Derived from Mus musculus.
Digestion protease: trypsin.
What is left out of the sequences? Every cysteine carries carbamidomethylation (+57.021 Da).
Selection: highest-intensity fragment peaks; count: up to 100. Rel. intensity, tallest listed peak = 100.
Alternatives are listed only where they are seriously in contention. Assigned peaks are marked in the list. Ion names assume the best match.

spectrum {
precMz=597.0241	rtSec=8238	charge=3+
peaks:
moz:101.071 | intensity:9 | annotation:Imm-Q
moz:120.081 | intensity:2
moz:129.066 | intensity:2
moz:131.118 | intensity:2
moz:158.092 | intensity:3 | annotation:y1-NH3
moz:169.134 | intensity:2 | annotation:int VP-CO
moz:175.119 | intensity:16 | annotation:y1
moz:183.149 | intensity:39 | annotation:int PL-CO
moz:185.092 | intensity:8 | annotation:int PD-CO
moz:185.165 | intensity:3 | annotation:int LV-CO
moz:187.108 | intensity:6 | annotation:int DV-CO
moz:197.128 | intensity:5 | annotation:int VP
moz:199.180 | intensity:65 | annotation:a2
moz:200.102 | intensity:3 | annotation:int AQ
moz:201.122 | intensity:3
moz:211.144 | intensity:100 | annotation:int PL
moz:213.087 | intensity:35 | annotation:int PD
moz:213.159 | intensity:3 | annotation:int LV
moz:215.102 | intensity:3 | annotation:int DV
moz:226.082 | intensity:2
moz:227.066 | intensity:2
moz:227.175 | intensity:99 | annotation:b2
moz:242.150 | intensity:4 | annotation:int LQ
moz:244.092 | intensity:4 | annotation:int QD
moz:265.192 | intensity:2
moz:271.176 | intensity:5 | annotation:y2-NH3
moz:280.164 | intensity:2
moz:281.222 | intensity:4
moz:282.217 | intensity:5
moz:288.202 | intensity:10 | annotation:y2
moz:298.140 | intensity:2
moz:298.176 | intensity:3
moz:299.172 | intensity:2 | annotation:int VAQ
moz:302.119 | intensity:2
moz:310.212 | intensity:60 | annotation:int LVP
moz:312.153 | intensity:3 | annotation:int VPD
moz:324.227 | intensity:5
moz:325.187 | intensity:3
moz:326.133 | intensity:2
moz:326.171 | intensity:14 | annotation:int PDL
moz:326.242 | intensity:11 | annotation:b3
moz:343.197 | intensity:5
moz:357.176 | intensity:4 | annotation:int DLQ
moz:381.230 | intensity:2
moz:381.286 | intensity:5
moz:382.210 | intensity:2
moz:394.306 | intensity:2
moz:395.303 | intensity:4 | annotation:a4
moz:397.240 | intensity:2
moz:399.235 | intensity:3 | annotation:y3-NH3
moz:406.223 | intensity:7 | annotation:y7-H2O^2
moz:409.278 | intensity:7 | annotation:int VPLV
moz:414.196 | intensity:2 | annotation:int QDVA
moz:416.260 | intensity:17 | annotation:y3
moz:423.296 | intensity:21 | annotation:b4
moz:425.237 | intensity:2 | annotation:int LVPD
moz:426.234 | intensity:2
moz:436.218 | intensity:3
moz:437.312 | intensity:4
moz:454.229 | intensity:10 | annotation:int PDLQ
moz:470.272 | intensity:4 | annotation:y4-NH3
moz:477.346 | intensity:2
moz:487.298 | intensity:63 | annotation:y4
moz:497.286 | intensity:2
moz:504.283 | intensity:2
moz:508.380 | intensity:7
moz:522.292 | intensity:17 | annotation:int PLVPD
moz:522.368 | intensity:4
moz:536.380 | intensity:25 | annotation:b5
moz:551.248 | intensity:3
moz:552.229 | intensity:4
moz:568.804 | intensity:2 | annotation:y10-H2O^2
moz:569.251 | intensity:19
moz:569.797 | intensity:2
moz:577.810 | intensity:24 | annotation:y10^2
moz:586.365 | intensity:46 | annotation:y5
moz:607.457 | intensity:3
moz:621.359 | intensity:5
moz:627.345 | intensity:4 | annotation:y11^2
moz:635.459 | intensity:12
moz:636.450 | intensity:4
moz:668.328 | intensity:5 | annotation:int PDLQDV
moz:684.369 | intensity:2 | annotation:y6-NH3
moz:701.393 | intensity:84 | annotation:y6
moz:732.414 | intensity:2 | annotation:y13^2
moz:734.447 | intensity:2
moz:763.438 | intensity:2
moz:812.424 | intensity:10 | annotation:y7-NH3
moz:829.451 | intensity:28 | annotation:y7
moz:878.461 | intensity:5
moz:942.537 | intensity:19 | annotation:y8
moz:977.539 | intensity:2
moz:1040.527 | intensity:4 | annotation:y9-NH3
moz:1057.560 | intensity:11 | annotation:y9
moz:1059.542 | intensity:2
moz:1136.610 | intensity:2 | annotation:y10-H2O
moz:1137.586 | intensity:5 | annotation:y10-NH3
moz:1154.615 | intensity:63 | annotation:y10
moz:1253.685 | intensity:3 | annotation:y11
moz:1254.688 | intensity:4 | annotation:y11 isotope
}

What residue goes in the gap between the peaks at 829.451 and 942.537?
The gap equals 113.086 and corresponds to leucine or isoleucine (L/I), which has a residue mass of 113.084.

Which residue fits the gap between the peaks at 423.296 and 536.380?
Measured gap 113.084 versus residue mass 113.084: a match to leucine or isoleucine (L/I).

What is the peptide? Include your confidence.
LLVPLVPDLQDVAQLR
How sure: high, 99%
Alternative assignments: none

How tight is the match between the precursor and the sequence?
That is an error of -0.3 ppm, since the calculated m/z is 597.0242.

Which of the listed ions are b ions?
b2, b3, b4 and b5.

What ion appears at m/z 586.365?
m/z 586.365 represents y5, namely the last 5 residues (VAQLR), charge 1+.